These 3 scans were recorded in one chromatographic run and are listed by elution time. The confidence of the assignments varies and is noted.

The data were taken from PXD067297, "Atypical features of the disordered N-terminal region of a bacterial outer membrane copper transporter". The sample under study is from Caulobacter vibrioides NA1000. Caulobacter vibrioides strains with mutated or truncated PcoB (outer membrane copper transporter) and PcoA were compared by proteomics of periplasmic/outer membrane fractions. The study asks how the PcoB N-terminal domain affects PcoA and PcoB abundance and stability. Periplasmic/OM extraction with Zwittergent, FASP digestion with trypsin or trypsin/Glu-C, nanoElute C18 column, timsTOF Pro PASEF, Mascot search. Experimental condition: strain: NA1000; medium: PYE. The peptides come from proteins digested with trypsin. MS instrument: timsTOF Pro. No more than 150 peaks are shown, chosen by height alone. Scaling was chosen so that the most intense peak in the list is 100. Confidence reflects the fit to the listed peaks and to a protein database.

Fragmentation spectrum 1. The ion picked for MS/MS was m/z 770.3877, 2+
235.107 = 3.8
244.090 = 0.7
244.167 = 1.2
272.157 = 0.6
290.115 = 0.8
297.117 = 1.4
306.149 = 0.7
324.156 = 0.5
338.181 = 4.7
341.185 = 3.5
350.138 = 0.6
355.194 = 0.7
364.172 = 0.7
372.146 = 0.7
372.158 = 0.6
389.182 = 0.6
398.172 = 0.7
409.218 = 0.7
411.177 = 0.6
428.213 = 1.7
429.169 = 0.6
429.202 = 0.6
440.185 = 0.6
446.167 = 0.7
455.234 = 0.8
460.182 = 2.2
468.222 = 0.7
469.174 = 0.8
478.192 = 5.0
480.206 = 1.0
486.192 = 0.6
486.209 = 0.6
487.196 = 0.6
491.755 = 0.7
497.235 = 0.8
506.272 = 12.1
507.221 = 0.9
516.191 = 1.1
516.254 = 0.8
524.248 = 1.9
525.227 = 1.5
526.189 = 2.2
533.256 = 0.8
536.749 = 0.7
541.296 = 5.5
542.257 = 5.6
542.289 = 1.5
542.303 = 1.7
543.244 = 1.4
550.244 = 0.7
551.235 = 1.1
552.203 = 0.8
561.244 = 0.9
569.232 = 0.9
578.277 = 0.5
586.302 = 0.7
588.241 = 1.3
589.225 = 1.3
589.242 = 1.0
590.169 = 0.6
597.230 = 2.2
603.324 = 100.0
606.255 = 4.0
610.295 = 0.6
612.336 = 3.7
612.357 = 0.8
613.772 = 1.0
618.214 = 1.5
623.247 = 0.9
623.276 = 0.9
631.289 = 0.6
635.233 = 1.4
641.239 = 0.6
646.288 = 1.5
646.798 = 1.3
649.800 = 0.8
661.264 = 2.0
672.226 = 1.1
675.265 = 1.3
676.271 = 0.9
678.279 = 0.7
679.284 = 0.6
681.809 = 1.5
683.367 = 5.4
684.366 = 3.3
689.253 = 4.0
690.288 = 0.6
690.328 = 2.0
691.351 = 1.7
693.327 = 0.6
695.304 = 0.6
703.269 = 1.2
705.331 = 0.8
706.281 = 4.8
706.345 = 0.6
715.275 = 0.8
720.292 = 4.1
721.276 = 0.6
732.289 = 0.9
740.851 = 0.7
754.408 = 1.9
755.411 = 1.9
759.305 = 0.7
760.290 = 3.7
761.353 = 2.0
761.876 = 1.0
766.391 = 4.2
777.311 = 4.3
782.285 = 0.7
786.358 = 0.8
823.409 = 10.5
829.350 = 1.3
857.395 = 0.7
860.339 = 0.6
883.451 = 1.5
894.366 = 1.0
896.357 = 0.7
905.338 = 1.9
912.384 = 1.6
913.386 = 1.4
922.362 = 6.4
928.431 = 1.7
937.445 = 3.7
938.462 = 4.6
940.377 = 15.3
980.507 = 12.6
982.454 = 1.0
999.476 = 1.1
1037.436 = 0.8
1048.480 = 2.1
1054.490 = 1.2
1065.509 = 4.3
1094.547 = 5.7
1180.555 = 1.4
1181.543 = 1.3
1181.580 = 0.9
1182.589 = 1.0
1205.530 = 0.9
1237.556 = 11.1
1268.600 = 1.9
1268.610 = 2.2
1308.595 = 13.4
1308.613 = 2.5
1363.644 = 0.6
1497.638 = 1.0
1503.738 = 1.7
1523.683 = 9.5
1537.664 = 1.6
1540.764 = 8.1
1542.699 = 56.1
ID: ASLSSNPEAAAPAEPK, fairly confident, 90%
Marked peaks:
* 244.167 = y(2)
* 272.157 = b(3)
* 341.185 = b(4)-18
* 355.194 = y(3)-18
* 428.213 = b(5)-18
* 541.296 = y(5)
* 542.257 = b(6)-18
* 542.303 = y(5) isotope
* 543.244 = b(6)-17
* 612.336 = y(6)
* 683.367 = y(7)
* 684.366 = y(7) isotope
* 691.351 = y(14)(2+)
* 754.408 = y(8)
* 755.411 = y(8) isotope
* 761.876 = prec-17(2+)
* 786.358 = b(8)
* 857.395 = b(9)
* 883.451 = y(9)
* 928.431 = b(10)
* 980.507 = y(10)
* 982.454 = b(11)-17
* 999.476 = b(11)
* 1094.547 = y(11)
* 1181.580 = y(12)
* 1182.589 = y(12) isotope
* 1268.610 = y(13)

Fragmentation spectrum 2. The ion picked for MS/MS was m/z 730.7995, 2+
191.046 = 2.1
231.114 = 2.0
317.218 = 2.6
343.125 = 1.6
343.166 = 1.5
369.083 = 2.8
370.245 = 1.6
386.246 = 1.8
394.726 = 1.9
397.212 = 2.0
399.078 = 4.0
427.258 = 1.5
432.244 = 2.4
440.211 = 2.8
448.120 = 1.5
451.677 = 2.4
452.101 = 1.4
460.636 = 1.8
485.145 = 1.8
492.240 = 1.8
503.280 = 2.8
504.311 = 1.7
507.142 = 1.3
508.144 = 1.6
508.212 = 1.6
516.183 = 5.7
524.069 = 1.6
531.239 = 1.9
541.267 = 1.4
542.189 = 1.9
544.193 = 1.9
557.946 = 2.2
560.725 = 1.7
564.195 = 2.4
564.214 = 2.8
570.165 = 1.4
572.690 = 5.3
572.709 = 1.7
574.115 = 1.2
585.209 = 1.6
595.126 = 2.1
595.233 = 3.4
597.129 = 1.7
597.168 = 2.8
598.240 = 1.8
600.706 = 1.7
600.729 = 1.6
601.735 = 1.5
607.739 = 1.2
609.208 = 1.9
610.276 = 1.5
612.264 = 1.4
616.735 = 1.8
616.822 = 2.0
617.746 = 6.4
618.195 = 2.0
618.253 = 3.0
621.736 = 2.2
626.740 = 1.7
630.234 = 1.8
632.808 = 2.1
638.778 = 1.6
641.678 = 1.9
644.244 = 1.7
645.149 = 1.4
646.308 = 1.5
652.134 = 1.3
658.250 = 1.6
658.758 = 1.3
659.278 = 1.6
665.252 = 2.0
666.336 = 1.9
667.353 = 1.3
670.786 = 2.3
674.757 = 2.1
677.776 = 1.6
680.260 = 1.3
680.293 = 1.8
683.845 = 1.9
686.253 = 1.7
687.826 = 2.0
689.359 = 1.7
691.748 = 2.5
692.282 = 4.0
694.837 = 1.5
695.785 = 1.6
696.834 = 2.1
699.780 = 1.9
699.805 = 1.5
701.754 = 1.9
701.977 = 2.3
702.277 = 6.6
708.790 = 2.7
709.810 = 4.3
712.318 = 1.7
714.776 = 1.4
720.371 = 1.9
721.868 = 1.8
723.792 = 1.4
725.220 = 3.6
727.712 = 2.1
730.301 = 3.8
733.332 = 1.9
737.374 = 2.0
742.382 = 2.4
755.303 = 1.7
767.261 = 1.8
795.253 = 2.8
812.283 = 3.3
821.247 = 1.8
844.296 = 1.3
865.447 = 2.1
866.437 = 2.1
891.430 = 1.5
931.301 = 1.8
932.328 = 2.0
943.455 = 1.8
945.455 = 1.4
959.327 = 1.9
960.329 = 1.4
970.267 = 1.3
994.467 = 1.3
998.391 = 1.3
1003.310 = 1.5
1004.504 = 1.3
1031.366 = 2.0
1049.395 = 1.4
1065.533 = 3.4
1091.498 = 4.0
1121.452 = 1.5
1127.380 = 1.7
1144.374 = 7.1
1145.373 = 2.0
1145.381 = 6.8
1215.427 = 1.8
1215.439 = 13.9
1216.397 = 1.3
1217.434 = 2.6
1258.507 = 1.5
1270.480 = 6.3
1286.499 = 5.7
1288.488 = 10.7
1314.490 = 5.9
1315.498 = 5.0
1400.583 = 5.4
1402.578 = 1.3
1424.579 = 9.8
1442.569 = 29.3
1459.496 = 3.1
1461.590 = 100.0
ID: VENAEQAYADAVK plus an iron(III) ion in place of three protons (+52.911 Da), site not determined, tentative, 40%
Marked peaks:
* 317.218 = y(3)
* 432.244 = y(4)
* 503.280 = y(5)
* 666.336 = y(6)
* 737.374 = y(7)
* 795.253 = b(7)
* 865.447 = y(8)
* 994.467 = y(9)
* 1065.533 = y(10)
* 1144.374 = b(10)
* 1145.373 = b(10) isotope
* 1145.381 = b(10) isotope
* 1215.427 = b(11)
* 1314.490 = b(12)
* 1315.498 = b(12) isotope

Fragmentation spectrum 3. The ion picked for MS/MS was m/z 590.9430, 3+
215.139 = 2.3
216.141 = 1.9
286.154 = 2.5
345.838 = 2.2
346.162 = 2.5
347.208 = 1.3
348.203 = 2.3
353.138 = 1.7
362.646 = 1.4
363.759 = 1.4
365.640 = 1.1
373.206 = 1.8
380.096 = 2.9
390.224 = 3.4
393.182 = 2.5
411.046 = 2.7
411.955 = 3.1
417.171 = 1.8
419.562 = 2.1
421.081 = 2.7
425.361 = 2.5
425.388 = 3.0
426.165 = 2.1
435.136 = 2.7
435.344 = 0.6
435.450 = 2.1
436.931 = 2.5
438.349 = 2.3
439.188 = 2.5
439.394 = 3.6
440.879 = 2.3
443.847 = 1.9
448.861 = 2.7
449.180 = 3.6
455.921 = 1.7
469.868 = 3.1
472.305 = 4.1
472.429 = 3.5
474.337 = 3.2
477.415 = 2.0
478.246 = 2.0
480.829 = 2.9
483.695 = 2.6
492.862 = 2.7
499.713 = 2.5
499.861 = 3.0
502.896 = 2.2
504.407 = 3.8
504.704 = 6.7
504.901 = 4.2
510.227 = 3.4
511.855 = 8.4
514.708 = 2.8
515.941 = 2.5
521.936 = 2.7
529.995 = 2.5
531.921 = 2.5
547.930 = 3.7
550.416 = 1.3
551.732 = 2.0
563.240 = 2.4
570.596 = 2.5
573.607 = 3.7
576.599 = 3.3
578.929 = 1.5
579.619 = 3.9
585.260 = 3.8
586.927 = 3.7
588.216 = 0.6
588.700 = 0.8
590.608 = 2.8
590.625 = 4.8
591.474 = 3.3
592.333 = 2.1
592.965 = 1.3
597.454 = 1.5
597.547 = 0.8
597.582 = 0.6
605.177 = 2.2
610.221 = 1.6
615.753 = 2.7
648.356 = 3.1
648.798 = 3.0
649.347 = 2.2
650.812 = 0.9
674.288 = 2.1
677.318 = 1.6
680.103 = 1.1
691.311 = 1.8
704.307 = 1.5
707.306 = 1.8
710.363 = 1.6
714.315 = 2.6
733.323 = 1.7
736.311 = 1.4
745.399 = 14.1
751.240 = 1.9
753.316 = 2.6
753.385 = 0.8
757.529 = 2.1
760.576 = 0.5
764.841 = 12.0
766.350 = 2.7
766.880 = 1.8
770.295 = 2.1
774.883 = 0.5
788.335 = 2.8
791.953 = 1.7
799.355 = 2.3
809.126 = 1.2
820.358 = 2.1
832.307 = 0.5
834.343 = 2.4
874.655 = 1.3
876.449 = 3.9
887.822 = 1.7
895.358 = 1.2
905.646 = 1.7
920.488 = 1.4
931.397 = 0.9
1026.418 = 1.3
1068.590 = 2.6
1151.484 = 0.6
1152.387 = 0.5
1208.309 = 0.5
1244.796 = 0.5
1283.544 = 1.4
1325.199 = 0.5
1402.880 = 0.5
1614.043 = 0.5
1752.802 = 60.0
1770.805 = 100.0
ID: EIAIAETEMPGLMATR and a potassium ion in place of a proton (+37.956 Da), position not fixed by the fragments, doubtful, 25%
Marked peaks:
* 215.139 = a(2)
* 347.208 = y(3)
* 373.206 = y(7)(2+)
* 478.246 = y(4)
* 547.930 = y(15)(3+)
* 585.260 = prec-17(3+)
* 648.356 = y(6)
* 745.399 = y(7)
* 764.841 = y(14)(2+)
* 766.350 = b(7)
* 876.449 = y(8)
* 1026.418 = b(9)